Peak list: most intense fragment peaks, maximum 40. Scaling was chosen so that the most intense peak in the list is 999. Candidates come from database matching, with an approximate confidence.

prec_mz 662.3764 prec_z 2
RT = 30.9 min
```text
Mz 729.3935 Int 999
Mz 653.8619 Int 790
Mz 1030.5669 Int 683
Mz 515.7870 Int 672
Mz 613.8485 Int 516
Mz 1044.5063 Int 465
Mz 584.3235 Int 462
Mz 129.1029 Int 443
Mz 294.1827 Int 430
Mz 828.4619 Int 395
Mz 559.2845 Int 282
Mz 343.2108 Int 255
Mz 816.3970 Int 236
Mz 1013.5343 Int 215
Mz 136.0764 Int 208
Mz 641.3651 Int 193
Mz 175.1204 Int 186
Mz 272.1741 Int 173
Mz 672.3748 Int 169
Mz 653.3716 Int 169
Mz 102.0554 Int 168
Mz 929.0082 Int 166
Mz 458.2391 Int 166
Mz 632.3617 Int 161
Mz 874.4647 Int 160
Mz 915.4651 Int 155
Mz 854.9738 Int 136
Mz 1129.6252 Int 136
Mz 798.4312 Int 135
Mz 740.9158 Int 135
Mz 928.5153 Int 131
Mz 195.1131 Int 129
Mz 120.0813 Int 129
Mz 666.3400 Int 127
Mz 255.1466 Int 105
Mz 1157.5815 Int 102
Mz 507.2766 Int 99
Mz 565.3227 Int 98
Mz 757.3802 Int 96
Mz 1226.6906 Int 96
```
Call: PPVPQMVFRPR [very strong]
Monoisotopic mass: 1322.7281 Da; Precursor mass error: +7.6 ppm; Share of listed intensity explained: 42%; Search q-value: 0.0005; Protein match: Sulfite reductase (NADPH) (DEACI_0668, A0A8S0W6P1); Measured neutral mass: 1322.738 Da
Fragment matches: precursor-NH3^2+ at 653.86; y8 at 1030.57; y8^2+ at 515.79; y10^2+ at 613.85; b3 at 294.18; y8-NH3 at 1013.53; y1 at 175.12; y2 at 272.17; precursor-H2O^2+ at 653.37; b2 at 195.11; F immonium at 120.08; y2-NH3 at 255.15; y8-NH3^2+ at 507.28; y9^2+ at 565.32; y10 at 1226.69

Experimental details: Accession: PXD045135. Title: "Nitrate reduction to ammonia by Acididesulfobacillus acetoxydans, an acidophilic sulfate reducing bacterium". Organism of origin: Acididesulfobacillus acetoxydans. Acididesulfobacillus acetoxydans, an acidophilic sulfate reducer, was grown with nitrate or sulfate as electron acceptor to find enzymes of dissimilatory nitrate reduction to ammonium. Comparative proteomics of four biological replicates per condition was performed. Sample conditions: strain: DSM 29876; material: cells; medium: anoxic basal medium with glycerol and yeast extract; time: mid-exponential phase; treatment: sulfate as electron acceptor (20 mM sulfate). Cleavage enzyme: trypsin. Measured on Orbitrap Exploris 480 (HCD).